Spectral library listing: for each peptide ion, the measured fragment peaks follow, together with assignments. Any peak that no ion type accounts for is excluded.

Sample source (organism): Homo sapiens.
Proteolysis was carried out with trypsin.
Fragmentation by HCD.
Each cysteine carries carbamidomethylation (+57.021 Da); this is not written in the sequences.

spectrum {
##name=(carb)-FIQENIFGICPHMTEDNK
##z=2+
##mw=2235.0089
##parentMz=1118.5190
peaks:
191.081: 28 = b1
242.150: 22 = int. IQ
258.109: 25 = int. QE
261.156: 28 = y2
304.165: 31 = b2
371.192: 14 = int. IQE
372.153: 23 = int. QEN
376.183: 9 = y3
415.198: 9 = b3-NH3
432.224: 22 = b3
485.235: 26 = int. IQEN
505.225: 8 = y4
544.242: 8 = b4-NH3
561.267: 23 = b4
606.274: 20 = y5
675.308: 20 = b5
737.310: 19 = y6
771.366: 16 = b6-NH3
788.393: 44 = b6
874.372: 21 = y7
953.416: 10 = y8-H2O
971.421: 63 = y8
975.458: 8 = b8-NH3
1113.437: 8 = y9-H2O
1114.439: 12 = y9-NH3
1131.451: 51 = y9
1244.537: 16 = y10
1283.555: 7 = y11-H2O
1301.562: 73 = y11
1430.628: 8 = y12-H2O
1431.594: 14 = y12-NH3
1448.628: 100 = y12
1675.767: 25 = y14
1787.786: 8 = y15-NH3
1804.796: 17 = y15
}
Match confidence: near certain

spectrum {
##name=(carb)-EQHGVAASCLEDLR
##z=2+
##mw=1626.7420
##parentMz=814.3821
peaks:
228.133: 8 = int. GVA
288.203: 93 = y2
410.177: 8 = a3
438.171: 11 = b3
495.190: 39 = b4
594.261: 29 = b5
664.324: 58 = y12++
719.340: 15 = y13-H2O++
719.839: 31 = y13-NH3++
805.375: 42 = y6
805.860: 31 = prec-NH3++
892.411: 15 = y7
963.451: 42 = y8
1034.492: 100 = y9
1133.550: 34 = y10
1190.578: 89 = y11
1327.629: 12 = y12
1340.525: 12 = b12
}
Match confidence: near certain

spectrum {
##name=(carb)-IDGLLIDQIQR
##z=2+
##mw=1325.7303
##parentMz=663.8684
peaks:
229.118: 4 = int. ID
272.123: 30 = b2
286.139: 16 = int. DGL
303.177: 7 = y2
329.145: 100 = b3
399.225: 8 = int. DGLL
414.234: 7 = a4
416.261: 7 = y3
424.214: 6 = b4-H2O
442.228: 44 = b4
527.293: 4 = y4-NH3
544.320: 24 = y4
555.313: 11 = b5
659.346: 50 = y5
772.429: 72 = y6
885.513: 76 = y7
998.605: 7 = y8
1055.619: 11 = y9
1170.646: 27 = y10
}
Match confidence: near certain